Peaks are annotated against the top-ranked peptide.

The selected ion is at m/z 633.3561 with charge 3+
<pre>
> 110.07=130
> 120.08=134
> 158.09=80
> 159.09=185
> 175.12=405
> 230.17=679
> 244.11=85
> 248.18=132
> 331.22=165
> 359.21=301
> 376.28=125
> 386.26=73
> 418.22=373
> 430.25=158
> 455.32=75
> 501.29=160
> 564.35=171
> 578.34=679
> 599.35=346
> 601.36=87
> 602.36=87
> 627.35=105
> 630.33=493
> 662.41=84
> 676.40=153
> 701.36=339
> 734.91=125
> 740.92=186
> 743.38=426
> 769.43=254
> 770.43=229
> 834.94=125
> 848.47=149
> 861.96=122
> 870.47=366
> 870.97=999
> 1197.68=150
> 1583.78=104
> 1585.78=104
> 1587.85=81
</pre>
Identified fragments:
158.09: y1-NH3
159.09: W immonium
175.12: y1
230.17: intact tag
244.11: int. GW
331.22: a1
359.21: b1
418.22: y3
430.25: b2
455.32: int. PK[TMT6plex]
501.29: b3
578.34: b7^2
599.35: y8^2
627.35: p-H2O^3
630.33: b4
676.40: b9^2
701.36: b5
734.91: y11^2
740.92: b10^2
743.38: y6
769.43: b11^2
770.43: y12^2
1197.68: y8
Sequence: [TMT6plex]-EAAEAPK[TMT6plex]PVEGWR, probability 0.99
Modifications: a TMT 6/10/11-plex tag on the N-terminus and a TMT 6/10/11-plex tag on K7; Elemental formula: C80[13C]8H138N20[15N]2O24; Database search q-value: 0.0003; Precursor neutral mass: 1897.046 Da; Order taken from the database: P6-K7, P8-V9

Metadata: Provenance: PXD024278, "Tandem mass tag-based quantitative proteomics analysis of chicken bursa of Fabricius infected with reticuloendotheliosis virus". Origin (species): Gallus gallus. Conditions of this sample: strain: specific-pathogen-free chicken; material: bursa of Fabricius; fraction: 8. Protein cleavage by trypsin. Instrument and fragmentation method: Q Exactive Plus, HCD.